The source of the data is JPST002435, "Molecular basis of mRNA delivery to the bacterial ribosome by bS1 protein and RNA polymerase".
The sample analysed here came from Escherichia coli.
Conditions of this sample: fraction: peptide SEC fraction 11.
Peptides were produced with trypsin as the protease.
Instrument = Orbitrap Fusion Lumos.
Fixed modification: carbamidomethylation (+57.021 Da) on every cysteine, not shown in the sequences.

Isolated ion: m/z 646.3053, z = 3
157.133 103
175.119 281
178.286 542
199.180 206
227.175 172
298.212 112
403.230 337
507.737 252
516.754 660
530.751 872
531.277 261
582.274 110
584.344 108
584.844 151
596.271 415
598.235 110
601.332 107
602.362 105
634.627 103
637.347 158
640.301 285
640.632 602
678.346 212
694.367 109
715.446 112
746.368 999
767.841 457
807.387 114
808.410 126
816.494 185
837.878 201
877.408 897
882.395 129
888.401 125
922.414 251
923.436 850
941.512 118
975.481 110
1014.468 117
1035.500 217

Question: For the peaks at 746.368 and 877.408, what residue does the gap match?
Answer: The gap amounts to 131.040; the matching residue is methionine (M) at residue mass 131.040.

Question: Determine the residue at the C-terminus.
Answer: Arginine, i.e. R.

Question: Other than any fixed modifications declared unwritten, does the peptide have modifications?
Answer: No, there is none to report.

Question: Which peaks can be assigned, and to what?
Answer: 175.119 [y1]; 403.230 [y3]; 746.368 [y6]; 877.408 [y7]; 1014.468 [y8]; 507.737 [y8^2+]; 637.347 [b5]; 694.367 [b6]; 808.410 [b7]; 923.436 [b8]; 530.751 [b9^2+]; 596.271 [b10^2+]; 767.841 [b13^2+]; 882.395 [y15-NH3^2+]; 640.301 [p-H2O^3+]; 640.632 [p-NH3^3+]

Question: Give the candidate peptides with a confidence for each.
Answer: RSFFVGNDHMVEDVER (0.99)

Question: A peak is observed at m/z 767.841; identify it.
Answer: The peak at m/z 767.841 belongs to b13^2+, i.e. the first 13 residues (RSFFVGNDHMVED), charge 2+.

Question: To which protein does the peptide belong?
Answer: Fructose-1,6-bisphosphatase class 1 (fbp, Q8XCF0), residues 309 to 324.

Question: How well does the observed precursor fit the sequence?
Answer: The expected m/z is 646.3039, making the error +2.2 ppm.